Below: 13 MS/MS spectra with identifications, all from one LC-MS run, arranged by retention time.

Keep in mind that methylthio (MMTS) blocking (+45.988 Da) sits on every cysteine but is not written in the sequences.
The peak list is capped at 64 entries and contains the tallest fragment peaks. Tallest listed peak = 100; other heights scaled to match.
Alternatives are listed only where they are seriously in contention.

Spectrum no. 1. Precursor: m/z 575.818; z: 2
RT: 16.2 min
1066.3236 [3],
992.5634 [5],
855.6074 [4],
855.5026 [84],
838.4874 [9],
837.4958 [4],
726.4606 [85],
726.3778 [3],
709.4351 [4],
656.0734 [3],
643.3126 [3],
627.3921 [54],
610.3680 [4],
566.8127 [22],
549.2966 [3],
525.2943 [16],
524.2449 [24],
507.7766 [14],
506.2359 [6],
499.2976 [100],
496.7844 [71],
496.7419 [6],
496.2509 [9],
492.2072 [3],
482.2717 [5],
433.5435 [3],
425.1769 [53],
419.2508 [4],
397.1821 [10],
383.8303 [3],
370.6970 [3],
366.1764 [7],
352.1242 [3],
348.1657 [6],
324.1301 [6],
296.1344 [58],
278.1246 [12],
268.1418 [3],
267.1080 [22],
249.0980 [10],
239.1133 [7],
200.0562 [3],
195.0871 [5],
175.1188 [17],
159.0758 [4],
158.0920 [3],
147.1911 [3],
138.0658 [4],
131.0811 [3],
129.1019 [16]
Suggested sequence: TGHEVKPGGIR
P(correct): 0.99
Modified residues: none; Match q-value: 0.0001
Fragment matches:
a2 131.0811
y1-NH3 158.0920
b2 159.0758
y1 175.1188
GH internal 195.0871
HE-CO internal 239.1133
HE-H2O internal 249.0980
HE internal 267.1080
a3 268.1418
b3-H2O 278.1246
b3 296.1344
GHE internal 324.1301
HEV-H2O internal 348.1657
HEV internal 366.1764
a4 397.1821
y8-H2O++ 419.2508
b4 425.1769
y5-NH3 482.2717
a5 496.2509
y9++ 496.7844
y5 499.2976
b5-H2O 506.2359
b5 524.2449
y10++ 525.2943
parent-H2O++ 566.8127
y6-NH3 610.3680
y6 627.3921
y7-NH3 709.4351
y7 726.4606
y8-H2O 837.4958
y8 855.5026
y9 992.5634

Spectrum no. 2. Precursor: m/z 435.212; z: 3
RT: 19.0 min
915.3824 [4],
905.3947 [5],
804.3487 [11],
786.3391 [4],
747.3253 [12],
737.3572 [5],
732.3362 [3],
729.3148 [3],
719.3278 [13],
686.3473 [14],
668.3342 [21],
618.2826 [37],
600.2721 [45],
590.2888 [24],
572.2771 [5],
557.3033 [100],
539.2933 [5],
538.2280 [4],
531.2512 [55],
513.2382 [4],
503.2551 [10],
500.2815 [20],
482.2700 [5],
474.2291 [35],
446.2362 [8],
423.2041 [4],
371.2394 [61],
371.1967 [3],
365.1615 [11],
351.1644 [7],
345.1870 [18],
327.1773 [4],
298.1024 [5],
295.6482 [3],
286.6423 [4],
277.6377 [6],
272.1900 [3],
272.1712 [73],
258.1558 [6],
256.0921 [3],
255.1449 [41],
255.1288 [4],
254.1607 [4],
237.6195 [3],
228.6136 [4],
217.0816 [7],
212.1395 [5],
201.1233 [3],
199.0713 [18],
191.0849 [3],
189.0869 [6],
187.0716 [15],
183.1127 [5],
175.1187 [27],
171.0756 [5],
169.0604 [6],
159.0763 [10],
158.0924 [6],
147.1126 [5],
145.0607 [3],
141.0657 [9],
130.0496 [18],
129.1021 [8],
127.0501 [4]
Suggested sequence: RTSEGSEGEVPR
P(correct): 0.99
Modified residues: none; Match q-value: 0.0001
Fragment matches:
GS-H2O internal 127.0501
GS internal 145.0607
y1-NH3 158.0924
EG-CO internal 159.0763
EG-H2O internal 169.0604
TS-H2O internal 171.0756
y1 175.1187
EG internal 187.0716
TS internal 189.0869
SE-H2O internal 199.0713
SE internal 217.0816
b4-H2O++ 228.6136
b4++ 237.6195
y2-H2O 254.1607
y2-NH3 255.1449
b2 258.1558
y2 272.1712
b3-H2O 327.1773
b3 345.1870
b7-H2O++ 365.1615
y3 371.2394
a4 446.2362
b4 474.2291
y4-H2O 482.2700
y4 500.2815
a5 503.2551
b5-H2O 513.2382
b5 531.2512
y5-H2O 539.2933
y5 557.3033
a6 590.2888
b6-H2O 600.2721
b6 618.2826
y6-H2O 668.3342
y6 686.3473
a7 719.3278
b7-H2O 729.3148
b7 747.3253
b8-H2O 786.3391
b8 804.3487
b9-H2O 915.3824

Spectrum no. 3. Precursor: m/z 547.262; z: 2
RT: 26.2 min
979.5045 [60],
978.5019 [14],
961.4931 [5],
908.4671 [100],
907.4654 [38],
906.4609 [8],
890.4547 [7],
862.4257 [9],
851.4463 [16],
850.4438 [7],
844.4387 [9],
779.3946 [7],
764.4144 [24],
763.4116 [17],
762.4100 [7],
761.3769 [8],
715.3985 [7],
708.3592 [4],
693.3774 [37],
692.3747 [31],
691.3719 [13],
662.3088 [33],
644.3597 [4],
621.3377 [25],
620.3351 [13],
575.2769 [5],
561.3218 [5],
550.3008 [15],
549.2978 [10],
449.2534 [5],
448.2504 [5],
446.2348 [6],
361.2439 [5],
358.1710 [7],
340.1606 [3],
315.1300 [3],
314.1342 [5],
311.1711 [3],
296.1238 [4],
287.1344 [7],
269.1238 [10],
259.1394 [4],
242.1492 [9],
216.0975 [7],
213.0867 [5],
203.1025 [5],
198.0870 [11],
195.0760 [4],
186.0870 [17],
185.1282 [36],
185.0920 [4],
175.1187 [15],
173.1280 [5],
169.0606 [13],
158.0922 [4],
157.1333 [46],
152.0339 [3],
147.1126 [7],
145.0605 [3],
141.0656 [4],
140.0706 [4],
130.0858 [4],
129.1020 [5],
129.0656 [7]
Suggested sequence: GQEAM[+15.9949]AETLK
P(correct): 0.90
Other candidates: ETTVSEAAER isolated at M+1 (confidence 0.05)
Modified residues: oxidation on M5; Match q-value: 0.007
Fragment matches (top candidate):
y1-H2O 129.1020
y1-NH3 130.0858
y1 147.1126
a2 158.0922
b2-NH3 169.0606
b2 186.0870
a3 287.1344
b3 315.1300
y3 361.2439
y5 561.3218
y6-CH4SO 644.3597
y6 708.3592
y7-CH4SO 715.3985
y7 779.3946
y8-CH4SO 844.4387
Probable second peptide in the scan: IAGSAAATATTR (2+), giving y1 175.1187, b2 185.1282, b3 242.1492, y4 448.2504, y5 549.2978, y6 620.3351, y7 691.3719, y8 762.4100, y10 906.4609

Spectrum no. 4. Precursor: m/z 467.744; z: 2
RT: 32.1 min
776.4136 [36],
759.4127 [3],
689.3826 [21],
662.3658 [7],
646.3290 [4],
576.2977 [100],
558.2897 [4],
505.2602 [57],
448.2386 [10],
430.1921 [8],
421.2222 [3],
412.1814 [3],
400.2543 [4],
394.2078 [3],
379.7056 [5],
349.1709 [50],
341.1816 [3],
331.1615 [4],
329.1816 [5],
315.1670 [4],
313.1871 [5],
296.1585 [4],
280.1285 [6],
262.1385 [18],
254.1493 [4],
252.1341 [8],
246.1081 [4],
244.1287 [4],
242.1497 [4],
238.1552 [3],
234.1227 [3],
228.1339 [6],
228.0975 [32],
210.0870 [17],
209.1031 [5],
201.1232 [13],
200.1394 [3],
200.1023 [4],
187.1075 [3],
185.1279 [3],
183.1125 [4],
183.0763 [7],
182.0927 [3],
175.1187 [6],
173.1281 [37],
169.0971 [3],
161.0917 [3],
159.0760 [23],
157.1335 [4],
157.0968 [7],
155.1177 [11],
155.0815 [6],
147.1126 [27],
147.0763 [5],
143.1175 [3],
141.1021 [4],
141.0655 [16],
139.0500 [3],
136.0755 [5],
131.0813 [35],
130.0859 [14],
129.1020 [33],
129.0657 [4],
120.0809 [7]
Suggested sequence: GTSLAGVSDK
P(correct): 0.99
Modified residues: none; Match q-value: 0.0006
Fragment matches:
AG internal 129.0657
y1-H2O 129.1020
y1-NH3 130.0859
a2 131.0813
b2-H2O 141.0655
y1 147.1126
GV internal 157.0968
LA-CO internal 157.1335
b2 159.0760
VS-H2O internal 169.0971
SL-CO internal 173.1281
SL-H2O internal 183.1125
LA internal 185.1279
VS internal 187.1075
SL internal 201.1232
b3-H2O 228.0975
AGV internal 228.1339
LAG internal 242.1497
y2-H2O 244.1287
b3 246.1081
y2 262.1385
AGVS internal 315.1670
SLAG internal 329.1816
y3-H2O 331.1615
b4-H2O 341.1816
y3 349.1709
y8-H2O++ 379.7056
y4 448.2386
y5 505.2602
y6-H2O 558.2897
y6 576.2977
y7 689.3826
y8 776.4136

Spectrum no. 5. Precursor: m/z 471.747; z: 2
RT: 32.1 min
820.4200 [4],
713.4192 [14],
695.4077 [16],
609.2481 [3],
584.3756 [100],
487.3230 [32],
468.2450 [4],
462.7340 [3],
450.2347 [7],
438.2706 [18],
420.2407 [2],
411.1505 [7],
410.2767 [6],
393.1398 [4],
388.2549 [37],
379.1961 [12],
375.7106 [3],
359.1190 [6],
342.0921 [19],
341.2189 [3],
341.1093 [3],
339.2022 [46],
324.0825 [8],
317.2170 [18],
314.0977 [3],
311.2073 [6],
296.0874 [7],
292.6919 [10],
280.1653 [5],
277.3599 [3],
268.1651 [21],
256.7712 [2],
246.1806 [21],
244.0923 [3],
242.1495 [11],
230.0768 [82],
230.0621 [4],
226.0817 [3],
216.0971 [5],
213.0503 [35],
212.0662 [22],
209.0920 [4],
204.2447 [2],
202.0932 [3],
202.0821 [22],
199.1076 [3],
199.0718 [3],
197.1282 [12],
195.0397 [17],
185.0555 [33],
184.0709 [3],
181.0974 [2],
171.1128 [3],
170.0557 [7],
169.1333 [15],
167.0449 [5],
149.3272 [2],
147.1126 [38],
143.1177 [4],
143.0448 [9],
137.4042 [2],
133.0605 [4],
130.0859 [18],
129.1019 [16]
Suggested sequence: DNEPVAAVK
P(correct): 0.99
Modified residues: none; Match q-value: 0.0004
Fragment matches:
y1-H2O 129.1019
y1-NH3 130.0859
VA-CO internal 143.1177
y1 147.1126
PV-CO internal 169.1333
VA internal 171.1128
PV internal 197.1282
a2 202.0821
b2-H2O 212.0662
b2-NH3 213.0503
NE-CO internal 216.0971
NE-H2O internal 226.0817
b2 230.0768
VAA internal 242.1495
NE internal 244.0923
y2 246.1806
PVA internal 268.1651
y6++ 292.6919
y3 317.2170
PVAA internal 339.2022
b3-H2O 341.1093
VAAV internal 341.2189
b3-NH3 342.0921
b3 359.1190
y4 388.2549
PVAAV internal 438.2706
y5 487.3230
y6 584.3756
b6-NH3 609.2481
y7-H2O 695.4077
y7 713.4192

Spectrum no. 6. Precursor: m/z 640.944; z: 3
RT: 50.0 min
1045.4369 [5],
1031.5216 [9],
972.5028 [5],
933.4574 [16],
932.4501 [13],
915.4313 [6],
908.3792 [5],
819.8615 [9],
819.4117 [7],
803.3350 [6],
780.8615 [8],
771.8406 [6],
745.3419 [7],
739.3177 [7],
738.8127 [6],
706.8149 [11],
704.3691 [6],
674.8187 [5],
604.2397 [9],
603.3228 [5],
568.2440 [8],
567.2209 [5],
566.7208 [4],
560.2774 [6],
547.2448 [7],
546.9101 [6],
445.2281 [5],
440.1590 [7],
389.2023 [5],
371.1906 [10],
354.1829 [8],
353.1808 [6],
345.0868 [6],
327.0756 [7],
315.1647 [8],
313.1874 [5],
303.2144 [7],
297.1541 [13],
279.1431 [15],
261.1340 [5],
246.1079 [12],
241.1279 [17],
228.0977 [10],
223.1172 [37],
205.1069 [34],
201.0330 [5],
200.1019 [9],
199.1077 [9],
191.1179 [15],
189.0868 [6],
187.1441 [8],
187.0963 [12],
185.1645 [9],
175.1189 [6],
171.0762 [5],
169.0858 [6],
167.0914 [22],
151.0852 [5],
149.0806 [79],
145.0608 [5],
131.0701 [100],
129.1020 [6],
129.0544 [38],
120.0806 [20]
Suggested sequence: AFPEGM[+15.9949]VQHVM[+15.9949]DEENR
P(correct): 0.90
Modified residues: oxidation on M6 and oxidation on M11; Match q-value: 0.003
Fragment matches:
imm(F) 120.0806
y1 175.1189
a2 191.1179
y4 547.2448
y14+++ 568.2440
y12-CH4SO++ 706.8149
y12++ 738.8127
y12++ M+1 739.3177
y13++ 803.3350
y7 908.3792
y8 1045.4369

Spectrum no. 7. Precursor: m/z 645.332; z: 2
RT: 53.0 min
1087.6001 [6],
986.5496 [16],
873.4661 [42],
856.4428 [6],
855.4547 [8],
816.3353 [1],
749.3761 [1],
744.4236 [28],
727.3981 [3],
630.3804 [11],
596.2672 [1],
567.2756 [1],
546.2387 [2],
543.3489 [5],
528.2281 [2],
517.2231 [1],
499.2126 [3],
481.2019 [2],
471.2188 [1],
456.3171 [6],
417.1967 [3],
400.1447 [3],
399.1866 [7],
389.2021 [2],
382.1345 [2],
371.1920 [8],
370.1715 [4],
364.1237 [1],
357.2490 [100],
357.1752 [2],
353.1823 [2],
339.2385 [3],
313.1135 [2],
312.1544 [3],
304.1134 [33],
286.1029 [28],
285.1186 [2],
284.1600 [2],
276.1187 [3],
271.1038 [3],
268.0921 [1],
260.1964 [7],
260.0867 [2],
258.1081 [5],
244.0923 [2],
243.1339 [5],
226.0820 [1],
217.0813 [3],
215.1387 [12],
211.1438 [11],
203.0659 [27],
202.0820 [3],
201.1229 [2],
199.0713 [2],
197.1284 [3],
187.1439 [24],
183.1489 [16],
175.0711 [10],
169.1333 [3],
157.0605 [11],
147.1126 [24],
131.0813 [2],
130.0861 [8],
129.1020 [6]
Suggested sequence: SDTLENSSVPIK
P(correct): 0.99
Modified residues: none; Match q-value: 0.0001
Fragment matches:
y1-H2O 129.1020
y1-NH3 130.0861
y1 147.1126
VP-CO internal 169.1333
a2 175.0711
PI-CO internal 183.1489
TL-CO internal 187.1439
VP internal 197.1284
DT-H2O internal 199.0713
NS internal 202.0820
b2 203.0659
PI internal 211.1438
TL internal 215.1387
DT internal 217.0813
EN-H2O internal 226.0820
LE internal 243.1339
EN internal 244.0923
y2 260.1964
a3 276.1187
SVP internal 284.1600
b3-H2O 286.1029
b3 304.1134
y3-H2O 339.2385
LEN internal 357.1752
y3 357.2490
SSVP internal 371.1920
a4 389.2021
b4-H2O 399.1866
b4 417.1967
y4 456.3171
b5-H2O 528.2281
y5 543.3489
b5 546.2387
y6 630.3804
y7-NH3 727.3981
y7 744.4236
b8-H2O 816.3353
y8-H2O 855.4547
y8-NH3 856.4428
y8 873.4661
y9 986.5496
y10 1087.6001

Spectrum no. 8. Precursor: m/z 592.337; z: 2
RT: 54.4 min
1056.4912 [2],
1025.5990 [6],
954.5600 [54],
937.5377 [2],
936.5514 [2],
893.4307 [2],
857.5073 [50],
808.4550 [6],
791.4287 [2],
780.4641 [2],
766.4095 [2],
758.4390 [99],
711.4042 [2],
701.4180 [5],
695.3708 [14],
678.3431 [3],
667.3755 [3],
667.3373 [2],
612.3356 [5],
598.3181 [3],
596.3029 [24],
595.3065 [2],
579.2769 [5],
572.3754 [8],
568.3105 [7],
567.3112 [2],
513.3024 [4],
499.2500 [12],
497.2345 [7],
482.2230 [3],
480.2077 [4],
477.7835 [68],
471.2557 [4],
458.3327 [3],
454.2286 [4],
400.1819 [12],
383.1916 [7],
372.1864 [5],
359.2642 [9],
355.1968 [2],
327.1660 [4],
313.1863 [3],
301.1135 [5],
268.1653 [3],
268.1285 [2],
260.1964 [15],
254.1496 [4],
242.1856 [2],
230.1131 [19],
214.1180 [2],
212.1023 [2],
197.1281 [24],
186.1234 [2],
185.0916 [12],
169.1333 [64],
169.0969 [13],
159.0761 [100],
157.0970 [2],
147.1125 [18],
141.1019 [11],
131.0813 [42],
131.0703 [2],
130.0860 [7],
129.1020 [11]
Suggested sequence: SAAPVGENVVLK
P(correct): 0.99
Modified residues: none; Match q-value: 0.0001
Fragment matches:
y1-H2O 129.1020
y1-NH3 130.0860
a2 131.0813
AP-CO internal 141.1019
y1 147.1125
VG internal 157.0970
b2 159.0761
AP internal 169.0969
PV-CO internal 169.1333
NV-CO internal 186.1234
PV internal 197.1281
b3-H2O 212.1023
NV internal 214.1180
b3 230.1131
y2-H2O 242.1856
PVG internal 254.1496
y2 260.1964
APV internal 268.1653
GEN internal 301.1135
NVV internal 313.1863
b4 327.1660
y3 359.2642
PVGE internal 383.1916
VGEN internal 400.1819
y4 458.3327
y9++ 477.7835
PVGEN internal 497.2345
y10++ 513.3024
y5 572.3754
PVGENV internal 596.3029
y6 701.4180
y7 758.4390
y8 857.5073
y9-H2O 936.5514
y9-NH3 937.5377
y9 954.5600
y10 1025.5990

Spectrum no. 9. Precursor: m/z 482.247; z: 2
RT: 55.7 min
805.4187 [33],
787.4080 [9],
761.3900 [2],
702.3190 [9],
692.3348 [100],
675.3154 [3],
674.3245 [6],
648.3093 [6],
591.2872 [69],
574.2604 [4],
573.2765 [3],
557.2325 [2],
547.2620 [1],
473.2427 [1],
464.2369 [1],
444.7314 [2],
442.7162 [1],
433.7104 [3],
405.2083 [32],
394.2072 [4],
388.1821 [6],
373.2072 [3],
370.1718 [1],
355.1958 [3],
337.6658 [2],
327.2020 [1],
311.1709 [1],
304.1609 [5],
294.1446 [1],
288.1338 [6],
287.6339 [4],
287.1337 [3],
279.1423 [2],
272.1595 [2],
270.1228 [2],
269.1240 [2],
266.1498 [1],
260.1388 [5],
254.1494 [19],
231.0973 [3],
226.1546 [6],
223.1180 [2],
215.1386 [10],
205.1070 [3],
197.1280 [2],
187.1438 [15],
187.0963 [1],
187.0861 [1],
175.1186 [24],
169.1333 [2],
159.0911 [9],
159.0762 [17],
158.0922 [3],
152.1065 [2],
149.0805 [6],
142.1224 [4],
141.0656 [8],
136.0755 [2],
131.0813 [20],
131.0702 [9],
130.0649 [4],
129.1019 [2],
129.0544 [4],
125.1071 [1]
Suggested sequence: GTLTWTER
P(correct): 0.99
Modified residues: none; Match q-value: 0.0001
Fragment matches:
a2 131.0813
b2-H2O 141.0656
y1-NH3 158.0922
b2 159.0762
imm(W) 159.0911
y1 175.1186
TL-CO internal 187.1438
TL-H2O internal 197.1280
TL internal 215.1386
TE internal 231.0973
b3-H2O 254.1494
TW-CO internal 260.1388
TW-H2O internal 270.1228
b3 272.1595
y2-NH3 287.1337
y4-NH3++ 287.6339
TW internal 288.1338
y2 304.1609
y5-H2O++ 337.6658
b4-H2O 355.1958
b4 373.2072
y3-NH3 388.1821
y6-H2O++ 394.2072
y3 405.2083
y7-H2O++ 444.7314
parent-H2O++ 473.2427
y4-H2O 573.2765
y4-NH3 574.2604
y4 591.2872
y5-H2O 674.3245
y5 692.3348
y6-H2O 787.4080
y6 805.4187

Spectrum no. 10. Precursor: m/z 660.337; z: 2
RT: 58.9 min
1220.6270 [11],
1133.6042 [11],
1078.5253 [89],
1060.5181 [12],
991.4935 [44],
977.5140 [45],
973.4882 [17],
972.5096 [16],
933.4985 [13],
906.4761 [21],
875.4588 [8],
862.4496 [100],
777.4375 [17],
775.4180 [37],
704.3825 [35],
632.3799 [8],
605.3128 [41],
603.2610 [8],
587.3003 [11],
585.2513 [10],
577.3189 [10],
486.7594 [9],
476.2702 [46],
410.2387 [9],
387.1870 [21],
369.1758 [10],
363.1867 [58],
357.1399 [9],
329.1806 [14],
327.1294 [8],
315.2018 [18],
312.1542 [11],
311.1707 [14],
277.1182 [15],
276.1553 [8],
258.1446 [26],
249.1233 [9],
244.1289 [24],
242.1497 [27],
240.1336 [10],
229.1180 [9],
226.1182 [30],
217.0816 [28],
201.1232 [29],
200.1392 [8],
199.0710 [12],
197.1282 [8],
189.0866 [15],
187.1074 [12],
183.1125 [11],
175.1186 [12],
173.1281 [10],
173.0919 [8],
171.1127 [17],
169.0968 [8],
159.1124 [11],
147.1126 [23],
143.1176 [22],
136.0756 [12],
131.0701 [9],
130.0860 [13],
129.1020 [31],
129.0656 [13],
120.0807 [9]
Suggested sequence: AGLSESAVEISEK
P(correct): 0.99
Modified residues: none; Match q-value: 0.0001
Fragment matches:
b2 129.0656
y1-H2O 129.1020
y1-NH3 130.0860
GL-CO internal 143.1176
y1 147.1126
GL internal 171.1127
LS-CO internal 173.1281
LS-H2O internal 183.1125
SE-CO internal 189.0866
SE-H2O internal 199.0710
LS internal 201.1232
SE internal 217.0816
VE internal 229.1180
b3 242.1497
y2-H2O 258.1446
y2 276.1553
b4-H2O 311.1707
b4 329.1806
y3 363.1867
GLSE internal 387.1870
y4 476.2702
y5-H2O 587.3003
y5 605.3128
y6 704.3825
y7 775.4180
y8 862.4496
y9-H2O 973.4882
y9 991.4935
y10-H2O 1060.5181
y10 1078.5253

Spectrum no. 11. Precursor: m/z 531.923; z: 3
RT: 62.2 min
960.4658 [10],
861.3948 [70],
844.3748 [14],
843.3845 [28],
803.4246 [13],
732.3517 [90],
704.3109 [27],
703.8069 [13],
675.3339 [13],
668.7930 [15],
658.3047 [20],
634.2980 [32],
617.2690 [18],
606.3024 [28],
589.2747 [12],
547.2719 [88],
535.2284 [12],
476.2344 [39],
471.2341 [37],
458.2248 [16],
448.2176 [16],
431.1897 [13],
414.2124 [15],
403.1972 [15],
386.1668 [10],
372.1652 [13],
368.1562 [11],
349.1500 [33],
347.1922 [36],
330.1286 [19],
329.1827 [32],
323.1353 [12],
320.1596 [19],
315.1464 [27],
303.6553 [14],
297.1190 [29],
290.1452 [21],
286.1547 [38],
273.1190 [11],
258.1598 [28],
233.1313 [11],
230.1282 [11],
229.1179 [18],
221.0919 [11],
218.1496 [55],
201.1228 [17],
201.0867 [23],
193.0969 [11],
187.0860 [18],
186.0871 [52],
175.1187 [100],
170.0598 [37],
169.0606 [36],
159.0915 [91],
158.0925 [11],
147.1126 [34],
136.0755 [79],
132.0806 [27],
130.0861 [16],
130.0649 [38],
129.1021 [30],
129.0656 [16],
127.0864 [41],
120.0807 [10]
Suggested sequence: VWQGYVEGQAEEAK
P(correct): 0.99
Modified residues: none; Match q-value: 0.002
Fragment matches:
y1-H2O 129.1021
y1-NH3 130.0861
imm(Y) 136.0755
y1 147.1126
QG-CO internal 158.0925
imm(W) 159.0915
QG internal 186.0871
GY-CO internal 193.0969
AE internal 201.0867
y2-NH3 201.1228
y2 218.1496
GY internal 221.0919
VE internal 229.1179
a2 258.1598
b2 286.1547
WQ internal 315.1464
GYV internal 320.1596
y3-H2O 329.1827
AEE internal 330.1286
y3 347.1922
QGY internal 349.1500
WQG internal 372.1652
EGQA internal 386.1668
b3 414.2124
QGYV internal 448.2176
y4-H2O 458.2248
b4 471.2341
y4 476.2344
WQGY internal 535.2284
y5 547.2719
a5 606.3024
b5-NH3 617.2690
b5 634.2980
y6-NH3 658.3047
y6 675.3339
y7 732.3517
y8-H2O 843.3845
y8-NH3 844.3748
y8 861.3948
y9 960.4658

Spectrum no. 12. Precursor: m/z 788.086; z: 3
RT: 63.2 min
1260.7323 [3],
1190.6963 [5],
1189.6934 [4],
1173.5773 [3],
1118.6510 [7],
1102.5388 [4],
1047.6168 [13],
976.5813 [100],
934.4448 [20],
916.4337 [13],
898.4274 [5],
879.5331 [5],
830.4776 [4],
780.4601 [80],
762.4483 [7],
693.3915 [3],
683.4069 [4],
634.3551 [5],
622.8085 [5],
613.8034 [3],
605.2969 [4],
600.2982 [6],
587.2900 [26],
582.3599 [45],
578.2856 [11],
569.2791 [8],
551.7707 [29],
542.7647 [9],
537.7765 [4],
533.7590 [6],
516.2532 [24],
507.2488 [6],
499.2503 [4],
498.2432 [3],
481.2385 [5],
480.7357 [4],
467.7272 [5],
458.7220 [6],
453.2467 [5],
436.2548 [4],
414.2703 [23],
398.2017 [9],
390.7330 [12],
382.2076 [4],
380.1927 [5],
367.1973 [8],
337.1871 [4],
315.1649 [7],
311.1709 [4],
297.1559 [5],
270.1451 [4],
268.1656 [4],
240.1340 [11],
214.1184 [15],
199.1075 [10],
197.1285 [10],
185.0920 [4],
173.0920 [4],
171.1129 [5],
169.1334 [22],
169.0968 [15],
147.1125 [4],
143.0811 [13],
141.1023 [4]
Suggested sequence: AAATTTTTTNPAAAAAPVPTPAPAVK
P(correct): 0.90
Modified residues: none; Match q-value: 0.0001
Fragment matches:
PA-CO internal 141.1023
b2 143.0811
y1 147.1125
PA internal 169.0968
PV-CO internal 169.1334
AV internal 171.1129
AT internal 173.0920
PV internal 197.1285
PT internal 199.1075
b3 214.1184
PAA internal 240.1340
APV internal 268.1656
TPA internal 270.1451
b4-H2O 297.1559
PAAA internal 311.1709
b4 315.1649
PAPA internal 337.1871
PTPA internal 367.1973
PAAAA internal 382.2076
y8++ 390.7330
b5-H2O 398.2017
y4 414.2703
PAPAV internal 436.2548
PAAAAA internal 453.2467
b6-H2O 499.2503
y6 582.3599
b7-H2O 600.2982
y7 683.4069
y8-H2O 762.4483
y8 780.4601
y9 879.5331
b10-H2O 916.4337
b10 934.4448
y10 976.5813
y11 1047.6168
b12 1102.5388
y12 1118.6510
b13 1173.5773
y13 1189.6934
y13 M+1 1190.6963
y14 1260.7323

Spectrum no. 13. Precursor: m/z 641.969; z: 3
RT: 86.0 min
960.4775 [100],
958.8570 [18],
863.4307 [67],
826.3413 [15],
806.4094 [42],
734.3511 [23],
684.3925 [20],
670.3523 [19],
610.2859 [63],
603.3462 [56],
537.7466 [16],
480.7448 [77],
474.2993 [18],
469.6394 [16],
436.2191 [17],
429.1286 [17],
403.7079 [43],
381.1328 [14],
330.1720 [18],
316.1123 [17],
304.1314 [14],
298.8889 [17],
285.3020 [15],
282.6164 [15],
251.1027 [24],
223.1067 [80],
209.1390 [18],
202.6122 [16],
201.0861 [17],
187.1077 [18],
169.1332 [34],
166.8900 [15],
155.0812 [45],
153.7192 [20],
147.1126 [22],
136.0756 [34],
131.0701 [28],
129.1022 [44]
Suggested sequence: SYAEDDLGLPGPVSSSAMK
P(correct): 0.90
Modified residues: none; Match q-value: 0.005
Fragment matches:
y1-H2O 129.1022
imm(Y) 136.0756
y1 147.1126
PG internal 155.0812
VS internal 187.1077
AE internal 201.0861
a2 223.1067
b2 251.1027
b3-H2O 304.1314
AED internal 316.1123
y8++ 403.7079
y4 436.2191
y10++ 480.7448
y6 610.2859
y8 806.4094
y9 863.4307
y10 960.4775

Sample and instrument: This one is from Marchantia polymorpha. For digestion, trypsin was used. Acquisition details: instrument Orbitrap Exploris 480, fragmentation HCD.